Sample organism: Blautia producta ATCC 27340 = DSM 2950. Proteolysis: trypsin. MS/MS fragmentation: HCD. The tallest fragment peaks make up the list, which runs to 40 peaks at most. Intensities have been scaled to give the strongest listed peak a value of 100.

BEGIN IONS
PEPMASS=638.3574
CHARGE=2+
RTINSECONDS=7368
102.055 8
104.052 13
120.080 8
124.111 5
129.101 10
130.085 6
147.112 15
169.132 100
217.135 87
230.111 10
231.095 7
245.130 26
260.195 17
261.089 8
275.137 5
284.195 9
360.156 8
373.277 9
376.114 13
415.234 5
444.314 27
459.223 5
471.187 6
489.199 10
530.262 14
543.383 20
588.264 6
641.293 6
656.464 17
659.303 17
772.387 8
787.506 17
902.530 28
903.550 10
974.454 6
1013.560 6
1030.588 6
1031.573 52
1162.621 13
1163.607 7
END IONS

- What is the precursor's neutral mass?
  Evaluating 2 × (m/z − 1.00728) gives 1274.700 Da.

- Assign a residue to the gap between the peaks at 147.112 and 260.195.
  The gap amounts to 113.083; the matching residue is leucine or isoleucine (L/I) at residue mass 113.084.

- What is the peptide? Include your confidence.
  LMQ[+0.9840]DMLVAILK (prob. 99%)

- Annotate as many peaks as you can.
  y1+ = 147.11 | y2+ = 260.20 | y3+ = 373.28 | y4+ = 444.31 | y5+ = 543.38 | y6+ = 656.46 | y7+ = 787.51 | y8+ = 902.53 | y9+ = 1031.57 | y10+ = 1162.62 | b2+ = 245.13 | b4+ = 489.20 | y1-H2O+ = 129.10 | y1-NH3+ = 130.09 | y9-H2O+ = 1013.56 | b4-H2O+ = 471.19 | a2+ = 217.14 | MQ[+0.9840] internal = 261.09 | LVA internal = 284.20 | DML internal = 360.16 | MQ[+0.9840]D internal = 376.11 | MLVA internal = 415.23 | DMLV internal = 459.22 | imm(M) = 104.05

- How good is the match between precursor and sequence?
  theoretical_mz=638.3562; error=+1.9 ppm.

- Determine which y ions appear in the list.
  y1, y2, y3, y4, y5, y6, y7, y8, y9 and y10.

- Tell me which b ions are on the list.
  b2 and b4.

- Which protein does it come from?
  Uncharacterized protein (GXM18_17650, A0ABX6JER7), residues 63 to 73.